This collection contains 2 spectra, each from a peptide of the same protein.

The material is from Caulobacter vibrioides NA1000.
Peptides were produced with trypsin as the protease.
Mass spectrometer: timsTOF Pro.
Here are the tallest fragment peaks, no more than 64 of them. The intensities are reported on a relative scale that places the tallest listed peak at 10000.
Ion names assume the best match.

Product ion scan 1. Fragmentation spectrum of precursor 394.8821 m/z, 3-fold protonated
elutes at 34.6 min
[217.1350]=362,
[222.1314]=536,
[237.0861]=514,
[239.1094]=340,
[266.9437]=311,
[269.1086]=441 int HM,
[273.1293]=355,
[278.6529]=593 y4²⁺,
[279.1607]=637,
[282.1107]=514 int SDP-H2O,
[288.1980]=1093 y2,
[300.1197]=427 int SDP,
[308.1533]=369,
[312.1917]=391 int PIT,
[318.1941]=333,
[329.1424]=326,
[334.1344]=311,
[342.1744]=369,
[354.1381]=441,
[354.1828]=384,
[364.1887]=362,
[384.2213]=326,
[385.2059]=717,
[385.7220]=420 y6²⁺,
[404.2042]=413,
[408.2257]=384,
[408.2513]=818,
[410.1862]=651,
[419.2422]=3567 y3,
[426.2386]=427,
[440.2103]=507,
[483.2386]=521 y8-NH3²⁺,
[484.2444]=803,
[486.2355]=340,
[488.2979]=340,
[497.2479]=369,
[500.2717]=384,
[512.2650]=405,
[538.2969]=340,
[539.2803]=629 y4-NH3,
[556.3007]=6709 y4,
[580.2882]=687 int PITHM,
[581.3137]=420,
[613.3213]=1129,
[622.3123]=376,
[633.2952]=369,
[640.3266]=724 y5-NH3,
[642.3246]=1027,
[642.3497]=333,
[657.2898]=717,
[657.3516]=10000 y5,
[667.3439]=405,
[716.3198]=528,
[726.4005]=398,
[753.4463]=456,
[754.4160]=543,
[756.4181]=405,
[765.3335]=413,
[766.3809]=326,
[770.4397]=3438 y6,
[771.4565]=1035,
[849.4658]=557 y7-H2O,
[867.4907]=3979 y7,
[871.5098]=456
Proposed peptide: LSDPITHMLR 99%

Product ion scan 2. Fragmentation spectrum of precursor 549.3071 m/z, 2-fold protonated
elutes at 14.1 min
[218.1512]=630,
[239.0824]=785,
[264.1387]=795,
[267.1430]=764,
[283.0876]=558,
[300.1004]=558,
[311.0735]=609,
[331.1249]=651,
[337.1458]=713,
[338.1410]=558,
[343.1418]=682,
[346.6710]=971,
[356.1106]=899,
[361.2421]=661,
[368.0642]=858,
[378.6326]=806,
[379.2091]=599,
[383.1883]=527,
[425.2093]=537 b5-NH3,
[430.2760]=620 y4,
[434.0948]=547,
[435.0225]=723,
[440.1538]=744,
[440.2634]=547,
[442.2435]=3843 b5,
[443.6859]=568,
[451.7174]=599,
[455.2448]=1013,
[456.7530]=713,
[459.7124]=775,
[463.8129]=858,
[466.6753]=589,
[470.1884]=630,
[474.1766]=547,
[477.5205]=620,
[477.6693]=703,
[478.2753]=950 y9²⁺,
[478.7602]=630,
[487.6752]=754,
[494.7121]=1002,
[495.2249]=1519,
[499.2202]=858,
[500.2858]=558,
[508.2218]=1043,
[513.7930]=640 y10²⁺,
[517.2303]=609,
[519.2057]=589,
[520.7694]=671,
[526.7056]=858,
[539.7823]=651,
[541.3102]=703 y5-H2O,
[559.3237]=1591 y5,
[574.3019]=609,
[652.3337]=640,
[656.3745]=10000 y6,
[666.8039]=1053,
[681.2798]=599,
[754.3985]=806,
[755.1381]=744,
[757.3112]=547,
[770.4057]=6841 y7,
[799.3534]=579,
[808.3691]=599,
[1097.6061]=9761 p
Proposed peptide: AAGKNPEGVVR 99%

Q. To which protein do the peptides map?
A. Chemotaxis protein CheA (cheAI, A0A0H3C5E9).

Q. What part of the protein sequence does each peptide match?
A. LSDPITHMLR (468-477), AAGKNPEGVVR (492-502).

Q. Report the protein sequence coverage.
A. 21 of 762 residues (3%).